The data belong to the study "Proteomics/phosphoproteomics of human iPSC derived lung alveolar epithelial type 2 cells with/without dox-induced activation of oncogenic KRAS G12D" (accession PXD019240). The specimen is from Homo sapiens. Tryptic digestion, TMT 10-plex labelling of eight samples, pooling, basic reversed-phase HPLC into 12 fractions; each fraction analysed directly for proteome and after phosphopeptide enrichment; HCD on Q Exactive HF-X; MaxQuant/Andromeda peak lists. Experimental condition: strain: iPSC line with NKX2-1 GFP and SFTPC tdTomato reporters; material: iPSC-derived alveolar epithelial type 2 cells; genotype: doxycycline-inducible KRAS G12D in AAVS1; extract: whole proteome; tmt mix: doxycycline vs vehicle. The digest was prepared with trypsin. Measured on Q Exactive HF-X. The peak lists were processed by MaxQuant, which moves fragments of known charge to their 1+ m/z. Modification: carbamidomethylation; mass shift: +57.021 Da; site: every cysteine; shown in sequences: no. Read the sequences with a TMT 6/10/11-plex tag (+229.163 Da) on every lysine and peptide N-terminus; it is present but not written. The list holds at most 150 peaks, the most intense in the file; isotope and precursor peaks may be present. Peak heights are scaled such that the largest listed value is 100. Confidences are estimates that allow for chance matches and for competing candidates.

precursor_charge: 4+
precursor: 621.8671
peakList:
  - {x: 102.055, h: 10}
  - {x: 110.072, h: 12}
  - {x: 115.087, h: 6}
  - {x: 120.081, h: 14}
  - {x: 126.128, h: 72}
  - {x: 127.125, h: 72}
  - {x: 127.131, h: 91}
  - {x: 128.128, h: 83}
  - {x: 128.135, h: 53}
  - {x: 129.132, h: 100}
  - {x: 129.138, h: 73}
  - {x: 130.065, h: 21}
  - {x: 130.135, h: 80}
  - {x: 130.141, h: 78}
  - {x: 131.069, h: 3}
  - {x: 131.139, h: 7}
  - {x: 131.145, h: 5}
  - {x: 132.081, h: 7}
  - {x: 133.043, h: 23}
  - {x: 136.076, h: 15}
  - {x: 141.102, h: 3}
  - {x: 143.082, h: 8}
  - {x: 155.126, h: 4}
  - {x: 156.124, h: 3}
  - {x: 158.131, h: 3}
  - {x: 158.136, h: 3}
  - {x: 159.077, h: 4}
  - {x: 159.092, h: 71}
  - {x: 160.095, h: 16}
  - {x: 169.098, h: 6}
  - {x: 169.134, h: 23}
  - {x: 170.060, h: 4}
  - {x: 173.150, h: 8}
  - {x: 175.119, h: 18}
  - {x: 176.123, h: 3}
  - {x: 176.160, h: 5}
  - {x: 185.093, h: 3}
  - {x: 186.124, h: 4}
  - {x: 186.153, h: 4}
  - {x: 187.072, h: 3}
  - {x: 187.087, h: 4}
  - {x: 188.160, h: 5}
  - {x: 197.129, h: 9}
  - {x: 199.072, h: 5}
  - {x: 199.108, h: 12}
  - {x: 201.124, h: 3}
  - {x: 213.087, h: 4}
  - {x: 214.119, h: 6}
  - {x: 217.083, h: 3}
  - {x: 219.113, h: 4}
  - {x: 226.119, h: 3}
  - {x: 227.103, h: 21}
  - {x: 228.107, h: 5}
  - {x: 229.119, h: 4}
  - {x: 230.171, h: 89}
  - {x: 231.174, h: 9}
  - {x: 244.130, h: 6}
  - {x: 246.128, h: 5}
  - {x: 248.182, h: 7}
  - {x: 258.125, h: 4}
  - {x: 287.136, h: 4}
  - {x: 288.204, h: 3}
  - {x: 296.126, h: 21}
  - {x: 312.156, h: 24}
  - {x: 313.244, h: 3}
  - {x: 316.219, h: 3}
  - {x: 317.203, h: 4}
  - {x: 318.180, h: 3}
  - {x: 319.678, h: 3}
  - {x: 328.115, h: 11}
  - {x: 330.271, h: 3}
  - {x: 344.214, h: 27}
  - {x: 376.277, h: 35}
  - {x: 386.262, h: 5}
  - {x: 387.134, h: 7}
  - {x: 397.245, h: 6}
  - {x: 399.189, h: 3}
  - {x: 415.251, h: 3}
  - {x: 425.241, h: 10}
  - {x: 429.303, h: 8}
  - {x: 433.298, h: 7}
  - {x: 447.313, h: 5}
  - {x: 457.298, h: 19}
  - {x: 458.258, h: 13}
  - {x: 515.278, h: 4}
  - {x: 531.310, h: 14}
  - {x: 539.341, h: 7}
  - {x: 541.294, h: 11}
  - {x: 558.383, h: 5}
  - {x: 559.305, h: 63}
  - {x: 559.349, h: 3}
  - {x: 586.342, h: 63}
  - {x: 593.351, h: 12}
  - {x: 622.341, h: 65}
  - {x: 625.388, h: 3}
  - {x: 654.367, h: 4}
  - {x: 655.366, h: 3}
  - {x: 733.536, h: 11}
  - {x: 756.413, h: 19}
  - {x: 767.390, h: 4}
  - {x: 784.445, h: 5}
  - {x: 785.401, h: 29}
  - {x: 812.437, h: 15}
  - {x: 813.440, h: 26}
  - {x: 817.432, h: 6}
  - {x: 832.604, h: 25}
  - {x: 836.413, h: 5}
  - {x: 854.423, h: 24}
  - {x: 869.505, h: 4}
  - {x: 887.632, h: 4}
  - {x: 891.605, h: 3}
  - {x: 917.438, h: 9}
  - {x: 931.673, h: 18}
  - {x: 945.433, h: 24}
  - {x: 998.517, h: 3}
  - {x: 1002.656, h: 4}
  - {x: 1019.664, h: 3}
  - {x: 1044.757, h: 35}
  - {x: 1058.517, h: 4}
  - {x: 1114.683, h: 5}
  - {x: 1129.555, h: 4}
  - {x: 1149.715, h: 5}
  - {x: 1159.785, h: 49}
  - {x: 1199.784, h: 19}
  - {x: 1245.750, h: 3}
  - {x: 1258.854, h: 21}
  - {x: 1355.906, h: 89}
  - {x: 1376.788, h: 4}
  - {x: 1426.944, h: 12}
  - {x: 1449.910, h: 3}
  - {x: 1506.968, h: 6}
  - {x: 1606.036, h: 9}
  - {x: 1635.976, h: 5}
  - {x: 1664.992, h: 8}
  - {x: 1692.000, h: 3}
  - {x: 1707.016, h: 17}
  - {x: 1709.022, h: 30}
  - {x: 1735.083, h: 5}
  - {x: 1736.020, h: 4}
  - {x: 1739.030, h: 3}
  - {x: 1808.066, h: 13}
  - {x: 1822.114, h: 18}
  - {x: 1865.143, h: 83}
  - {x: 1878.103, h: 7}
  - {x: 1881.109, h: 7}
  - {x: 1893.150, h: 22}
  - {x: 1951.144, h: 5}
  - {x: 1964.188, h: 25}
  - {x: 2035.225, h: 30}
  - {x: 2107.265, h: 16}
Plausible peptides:
#1 NNTPECLAPVDLVVKK - 99%
Error: +0.1 ppm | Matched intensity: 55% | Cleavages seen: 14 of 15 | Source protein: Abasic site processing protein HMCES (HMCES, Q96FZ2) | Residues: 261-276 | Taxon: Homo sapiens | Observed mass: 2483.439 Da
Marked peaks: 102.055 is immonium E, 126.128 is reporter, 127.125 is reporter, 127.131 is reporter, 128.128 is reporter, 128.135 is reporter, 129.132 is reporter, 129.138 is reporter, 130.135 is reporter, 130.141 is reporter, 131.139 is reporter, 131.145 is reporter, 133.043 is immonium C(cam), 230.171 is whole tag, 231.174 is whole tag isotope, 312.156 is int(PVD), 316.219 is a1, 344.214 is b1, 376.277 is y1, 387.134 is int(PEC), 425.241 is int(PVDL), 458.258 is b2, 531.310 is a3, 541.294 is b3-H2O, 559.305 is b3, 733.536 is y2, 767.390 is b5-H2O, 785.401 is b5, 832.604 is y3, 917.438 is a6, 931.673 is y4, 945.433 is b6, 1044.757 is y5, 1058.517 is b7, 1129.555 is b8, 1159.785 is y6, 1258.854 is y7, 1355.906 is y8, 1426.944 is y9